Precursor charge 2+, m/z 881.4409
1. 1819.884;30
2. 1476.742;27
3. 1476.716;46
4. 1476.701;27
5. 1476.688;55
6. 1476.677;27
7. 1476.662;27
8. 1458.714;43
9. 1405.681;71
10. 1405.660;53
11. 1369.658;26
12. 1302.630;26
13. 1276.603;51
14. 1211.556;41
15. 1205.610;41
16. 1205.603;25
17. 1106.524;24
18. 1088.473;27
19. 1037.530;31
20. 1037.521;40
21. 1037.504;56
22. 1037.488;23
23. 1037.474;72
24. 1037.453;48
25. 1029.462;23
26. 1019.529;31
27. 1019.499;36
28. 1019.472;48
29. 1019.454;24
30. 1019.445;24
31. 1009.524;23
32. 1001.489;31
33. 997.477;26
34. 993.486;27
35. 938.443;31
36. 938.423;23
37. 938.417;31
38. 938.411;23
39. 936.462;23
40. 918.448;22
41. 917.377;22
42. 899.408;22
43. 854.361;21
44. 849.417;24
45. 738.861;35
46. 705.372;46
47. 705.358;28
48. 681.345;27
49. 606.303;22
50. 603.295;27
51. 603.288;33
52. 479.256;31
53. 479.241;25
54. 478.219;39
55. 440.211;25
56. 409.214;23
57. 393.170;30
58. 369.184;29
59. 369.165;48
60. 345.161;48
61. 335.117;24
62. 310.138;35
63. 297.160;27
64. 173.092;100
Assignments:
y(2) +PG: 173.092
b(4): 409.214
b(7) +PAQ: 705.358
b(9) +SG: 849.417
b(10) +S: 936.462
b(11) +T: 1037.488
b(13) +PA: 1205.603
b(14) +A: 1276.603
b(15) +E: 1405.660
b(16) +A: 1476.701
b(10)-H2O: 918.448
b(11)-H2O: 1019.472
b(16)-H2O: 1458.714
internal PAQ: 297.160
internal PPD: 310.138
internal PAAE: 369.184
internal PAAEA: 440.211
Candidate: VPPDPAQSGSTPAAEALPG
Confidence in the match: firm, 98%
Precursor mass error: +5.2 ppm | Intensity explained: 28% | Backbone bonds with an ion: 10 of 18 | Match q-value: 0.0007 | Species: Homo sapiens | Order not shown by the fragments: V1-D4, P5-Q7, S8-G9, P12-A13, P18-G19

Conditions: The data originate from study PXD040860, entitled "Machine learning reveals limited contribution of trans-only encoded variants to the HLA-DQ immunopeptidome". This sample is of Homo sapiens origin. HLA-DQ-bound peptides were purified with an HLA-DQ-specific antibody from 16 HLA-homozygous B lymphoblastoid cell lines covering 14 frequent HLA-DQ molecules. The data were used to train and evaluate a peptide presentation predictor and to test whether trans-only HLA-DQ alpha/beta variants contribute to the HLA-DQ immunopeptidome. Each cell line's eluate was fractionated by reversed-phase HPLC, and each fraction was run separately. Conditions of this sample: run type: fraction series; strain: IHW09031; material: HLA-homozygous B lymphoblastoid cells; medium: RPMI with 15% fetal bovine serum and sodium pyruvate; extract: HLA-DQ-bound peptides (SPVL3 antibody affinity eluate); fraction: RP-HPLC fraction 19. Digestion protocol: none (no protease). Note that the instrument was TripleTOF 5600.